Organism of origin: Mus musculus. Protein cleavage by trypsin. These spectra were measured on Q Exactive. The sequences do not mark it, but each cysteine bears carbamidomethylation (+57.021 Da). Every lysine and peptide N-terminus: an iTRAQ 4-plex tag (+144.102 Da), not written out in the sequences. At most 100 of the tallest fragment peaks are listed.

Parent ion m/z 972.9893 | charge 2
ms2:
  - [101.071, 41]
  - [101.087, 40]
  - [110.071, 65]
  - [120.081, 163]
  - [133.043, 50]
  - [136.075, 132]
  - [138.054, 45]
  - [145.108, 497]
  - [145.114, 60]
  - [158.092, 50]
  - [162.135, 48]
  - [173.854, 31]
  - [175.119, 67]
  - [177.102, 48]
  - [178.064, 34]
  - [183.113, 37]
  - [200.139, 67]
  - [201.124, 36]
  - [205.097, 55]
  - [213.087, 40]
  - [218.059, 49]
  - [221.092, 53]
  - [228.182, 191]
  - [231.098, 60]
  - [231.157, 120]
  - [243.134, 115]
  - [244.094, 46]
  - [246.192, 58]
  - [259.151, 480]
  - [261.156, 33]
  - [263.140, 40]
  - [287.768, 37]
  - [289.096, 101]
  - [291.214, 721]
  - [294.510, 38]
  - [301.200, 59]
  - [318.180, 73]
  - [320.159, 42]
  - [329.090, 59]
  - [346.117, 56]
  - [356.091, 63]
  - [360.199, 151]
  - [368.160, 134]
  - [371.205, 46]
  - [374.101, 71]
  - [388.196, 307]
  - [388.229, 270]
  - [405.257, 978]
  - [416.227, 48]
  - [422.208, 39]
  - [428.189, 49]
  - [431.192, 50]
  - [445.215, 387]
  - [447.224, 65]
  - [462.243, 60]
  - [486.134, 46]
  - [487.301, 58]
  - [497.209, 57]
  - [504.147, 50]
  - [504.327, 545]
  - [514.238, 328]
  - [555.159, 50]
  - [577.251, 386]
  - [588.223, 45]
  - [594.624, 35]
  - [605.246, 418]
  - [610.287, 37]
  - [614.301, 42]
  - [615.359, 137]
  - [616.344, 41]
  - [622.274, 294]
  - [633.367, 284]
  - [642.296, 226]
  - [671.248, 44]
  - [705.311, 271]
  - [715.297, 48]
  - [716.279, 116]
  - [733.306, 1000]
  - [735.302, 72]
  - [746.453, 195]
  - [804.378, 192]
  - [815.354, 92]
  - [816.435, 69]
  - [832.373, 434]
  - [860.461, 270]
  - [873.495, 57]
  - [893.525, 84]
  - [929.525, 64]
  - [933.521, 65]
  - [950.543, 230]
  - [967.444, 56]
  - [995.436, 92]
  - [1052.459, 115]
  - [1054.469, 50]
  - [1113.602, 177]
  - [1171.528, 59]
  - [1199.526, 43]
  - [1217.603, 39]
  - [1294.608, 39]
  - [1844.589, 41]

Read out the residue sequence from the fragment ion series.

The precursor is at m/z 972.9893, its charge is 2+, and its neutral mass is 1943.964 Da.

y series, read from the C-terminus, beginning at water plus a proton (19.018):
y1 291.214: +272.196 = K(+144.10)
y2 405.257: +114.043 = N
y3 504.327: +99.070 = V
y4 633.367: +129.040 = E
y5 746.453: +113.086 = L/I
y6 893.525: +147.072 = F
y7 950.543: +57.018 = G
y8 1113.602: +163.059 = Y
MH+ exceeds the last y ion by 831.37, corresponding to an open gap

The b ions, taken from the N-terminus, build up from a proton (1.007):
b1 259.151: +258.144 = N with the terminal +144.10
b2 388.196: +129.045 = E
b3 445.215: +57.019 = G
b4 605.246: +160.031 = C(+57.02)
b5 733.306: +128.060 = Q
b6 832.373: +99.067 = V
b7 995.436: +163.063 = Y
b8 1052.459: +57.023 = G
b9 1199.526: +147.067 = F

The peptide NEGCQVYGFLEVNK is the match, with a theoretical mass of 1943.965 Da. The mass differences alone cannot distinguish L from I.

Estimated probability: 0.99
Fragment annotation: {"101.071": "imm(Q)", "120.081": "imm(F)", "133.043": "imm(C(cam))", "136.075": "imm(Y)", "145.108": "cleaved tag", "177.102": "internal GF-CO", "205.097": "internal GF", "218.059": "internal GC", "221.092": "internal YG", "231.157": "a(1)", "243.134": "internal LE", "259.151": "b(1)", "263.140": "internal VY", "289.096": "internal CQ", "291.214": "y(1)", "318.180": "internal GFL", "320.159": "internal VYG", "346.117": "internal GCQ", "360.199": "a(2)", "368.160": "internal YGF", "388.196": "b(2)", "388.229": "y(2)-NH3", "405.257": "y(2)", "428.189": "b(3)-NH3", "445.215": "b(3)", "447.224": "internal GFLE", "487.301": "y(3)-NH3", "504.327": "y(3)", "577.251": "a(4)", "588.223": "b(4)-NH3", "605.246": "b(4)", "615.359": "y(4)-H2O", "616.344": "y(4)-NH3", "633.367": "y(4)", "705.311": "a(5)", "715.297": "b(5)-H2O", "716.279": "b(5)-NH3", "733.306": "b(5)", "746.453": "y(5)", "804.378": "a(6)", "815.354": "b(6)-NH3", "832.373": "b(6)", "893.525": "y(6)", "933.521": "y(7)-NH3", "950.543": "y(7)", "967.444": "a(7)", "995.436": "b(7)", "1052.459": "b(8)", "1113.602": "y(8)", "1171.528": "a(9)", "1199.526": "b(9)", "1294.608": "b(10)-H2O"}